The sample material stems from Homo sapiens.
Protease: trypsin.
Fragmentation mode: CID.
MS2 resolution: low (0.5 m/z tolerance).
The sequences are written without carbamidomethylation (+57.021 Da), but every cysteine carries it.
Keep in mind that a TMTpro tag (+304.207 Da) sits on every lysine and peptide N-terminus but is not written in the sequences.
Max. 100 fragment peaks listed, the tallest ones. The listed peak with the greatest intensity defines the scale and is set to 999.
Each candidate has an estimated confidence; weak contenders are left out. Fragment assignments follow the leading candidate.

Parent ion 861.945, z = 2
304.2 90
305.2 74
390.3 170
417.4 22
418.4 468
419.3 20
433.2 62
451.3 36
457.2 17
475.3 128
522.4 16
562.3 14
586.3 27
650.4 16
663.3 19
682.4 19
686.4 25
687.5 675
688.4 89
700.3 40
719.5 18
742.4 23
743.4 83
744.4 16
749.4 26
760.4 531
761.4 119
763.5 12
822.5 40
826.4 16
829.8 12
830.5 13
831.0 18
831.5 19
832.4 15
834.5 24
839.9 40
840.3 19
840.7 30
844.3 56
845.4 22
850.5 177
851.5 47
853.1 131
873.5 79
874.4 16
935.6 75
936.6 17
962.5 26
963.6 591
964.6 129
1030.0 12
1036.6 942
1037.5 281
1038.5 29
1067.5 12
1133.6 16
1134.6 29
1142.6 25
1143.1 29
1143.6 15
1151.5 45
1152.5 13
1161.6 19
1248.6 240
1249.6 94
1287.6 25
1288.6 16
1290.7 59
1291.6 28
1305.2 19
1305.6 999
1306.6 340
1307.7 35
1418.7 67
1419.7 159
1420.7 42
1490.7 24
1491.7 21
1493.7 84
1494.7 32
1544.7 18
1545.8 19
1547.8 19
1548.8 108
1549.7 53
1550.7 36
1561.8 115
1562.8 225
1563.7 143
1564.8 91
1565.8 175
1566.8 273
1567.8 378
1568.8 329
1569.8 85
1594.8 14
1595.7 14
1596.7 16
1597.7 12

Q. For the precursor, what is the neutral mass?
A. Taking the proton mass 1.00728 off the m/z and then multiplying by 2 gives 1721.875 Da.

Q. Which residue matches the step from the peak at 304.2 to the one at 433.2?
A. The spacing of 129.0 matches glutamate (E), whose residue mass is 129.0.

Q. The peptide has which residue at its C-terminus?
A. R, arginine.

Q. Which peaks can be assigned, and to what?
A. 304.2 y2, 433.2 y3, 562.3 y4, 663.3 y5, 760.4 y6, 873.5 y7, 1036.6 y8, 1151.5 y9, 1248.6 y10, 1305.6 y11, 418.4 b1, 475.3 b2, 687.5 b4, 850.5 b5, 963.6 b6, 1161.6 b8, 1290.7 b9, 1419.7 b10, 1548.8 b11, 742.4 y6-H2O, 743.4 y6-NH3, 1134.6 y9-NH3, 1287.6 y11-H2O, 390.3 a1, 822.5 a5, 935.6 a6, 853.1 precursor-H2O^2, 419.3 b1 M+1, 688.4 b4 M+1, 744.4 y6-NH3 M+1, 761.4 y6 M+1, 851.5 b5 M+1, 874.4 y7 M+1, 964.6 b6 M+1, 1037.5 y8 M+1, 1152.5 y9 M+1, 1249.6 y10 M+1, 1291.6 b9 M+1, 1306.6 y11 M+1, 1420.7 b10 M+1, 1549.7 b11 M+1

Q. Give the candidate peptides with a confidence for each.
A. IGPDYIPTEEER - 99%

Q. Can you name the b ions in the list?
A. b1, b2, b4, b5, b6, b8, b9, b10 and b11.